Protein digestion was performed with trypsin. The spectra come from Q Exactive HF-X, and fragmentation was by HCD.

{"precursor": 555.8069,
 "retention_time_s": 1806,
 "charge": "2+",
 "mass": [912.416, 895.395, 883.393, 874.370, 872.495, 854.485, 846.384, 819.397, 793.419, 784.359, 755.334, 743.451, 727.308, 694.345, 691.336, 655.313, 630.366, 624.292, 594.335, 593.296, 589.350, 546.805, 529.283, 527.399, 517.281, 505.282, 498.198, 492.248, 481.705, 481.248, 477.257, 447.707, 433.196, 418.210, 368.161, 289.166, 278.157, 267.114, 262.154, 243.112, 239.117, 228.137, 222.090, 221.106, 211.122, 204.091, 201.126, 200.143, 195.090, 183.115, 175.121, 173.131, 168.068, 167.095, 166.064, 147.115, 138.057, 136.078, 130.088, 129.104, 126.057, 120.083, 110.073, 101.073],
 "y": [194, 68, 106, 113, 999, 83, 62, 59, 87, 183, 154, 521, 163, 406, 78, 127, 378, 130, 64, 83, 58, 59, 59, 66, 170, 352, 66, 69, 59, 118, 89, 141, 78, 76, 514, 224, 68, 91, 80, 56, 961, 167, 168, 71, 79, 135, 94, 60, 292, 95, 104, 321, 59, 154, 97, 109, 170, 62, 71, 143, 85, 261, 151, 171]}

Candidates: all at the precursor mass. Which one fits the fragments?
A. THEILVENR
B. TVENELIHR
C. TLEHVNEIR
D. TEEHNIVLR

Option A. Per candidate, the matched b and y ions number 12 for A, 3 for B, 5 for C and 2 for D.

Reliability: 99%
Fragment assignments: 175.121 (y1+); 289.166 (y2+); 418.210 (y3+); 517.281 (y4+); 630.366 (y5+); 743.451 (y6+); 872.495 (y7+); 505.282 (y8++); 239.117 (b2+); 368.161 (b3+); 481.248 (b4+); 594.335 (b5+); 854.485 (y7-H2O+); 221.106 (b2-H2O+); 211.122 (a2+); 546.805 (parent-H2O++); 267.114 (internal HE); 110.073 (H immonium)